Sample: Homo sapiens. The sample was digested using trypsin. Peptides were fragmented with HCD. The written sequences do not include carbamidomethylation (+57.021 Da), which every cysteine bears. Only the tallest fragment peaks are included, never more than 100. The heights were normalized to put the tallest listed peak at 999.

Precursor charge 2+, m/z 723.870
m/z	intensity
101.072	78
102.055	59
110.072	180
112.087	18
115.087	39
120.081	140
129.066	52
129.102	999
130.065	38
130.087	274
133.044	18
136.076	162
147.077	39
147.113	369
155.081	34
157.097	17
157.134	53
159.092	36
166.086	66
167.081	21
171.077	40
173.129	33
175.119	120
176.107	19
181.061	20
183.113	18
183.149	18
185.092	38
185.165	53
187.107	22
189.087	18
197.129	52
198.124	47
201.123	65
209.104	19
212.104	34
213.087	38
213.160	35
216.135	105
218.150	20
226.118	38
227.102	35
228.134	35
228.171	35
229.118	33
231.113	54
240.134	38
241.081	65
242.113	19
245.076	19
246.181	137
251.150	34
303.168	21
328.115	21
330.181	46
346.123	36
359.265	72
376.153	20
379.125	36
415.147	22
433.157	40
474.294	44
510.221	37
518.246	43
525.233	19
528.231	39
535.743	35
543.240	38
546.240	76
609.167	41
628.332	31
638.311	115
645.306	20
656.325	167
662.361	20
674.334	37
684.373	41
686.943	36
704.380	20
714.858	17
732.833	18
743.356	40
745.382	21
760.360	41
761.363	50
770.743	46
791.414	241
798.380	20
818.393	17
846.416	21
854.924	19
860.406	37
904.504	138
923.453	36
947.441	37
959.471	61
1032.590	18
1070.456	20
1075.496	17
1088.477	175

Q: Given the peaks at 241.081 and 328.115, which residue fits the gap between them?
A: The peaks are 87.034 apart, matching serine (S) with residue mass 87.032.

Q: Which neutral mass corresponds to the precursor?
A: 1445.725 Da. Working: subtract the proton mass 1.00728 from the m/z, then multiply by 2.

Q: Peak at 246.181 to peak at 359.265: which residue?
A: Observed difference: 113.084. Matching residue: leucine or isoleucine (L/I). Residue mass: 113.084.

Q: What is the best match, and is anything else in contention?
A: (pyro)-QESSKISTEDLVK - 0.99

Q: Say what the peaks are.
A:
immonium Q: 101.072
immonium E: 102.055
y1-H2O: 129.102
y1-NH3: 130.087
y1: 147.113
a2: 213.087
y2-H2O: 228.171
b2: 241.081
y2: 246.181
internal SSK: 303.168
b3: 328.115
internal TED: 346.123
y3: 359.265
b4: 415.147
internal STED: 433.157
y4: 474.294
b5-H2O: 525.233
b10-H2O^2: 535.743
b5: 543.240
a6: 628.332
b6-H2O: 638.311
b6: 656.325
y6: 704.380
parent-H2O^2: 714.858
b7: 743.356
y7: 791.414
y8: 904.504
y9: 1032.590
b10-H2O: 1070.456
b10: 1088.477

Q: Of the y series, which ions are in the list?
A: y1, y2, y3, y4, y6, y7, y8 and y9.

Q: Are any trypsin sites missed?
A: 1 skipped, after K5.

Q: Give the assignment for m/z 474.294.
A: At m/z 474.294 the ion is y4, which denotes the last 4 residues (DLVK), charge 1+.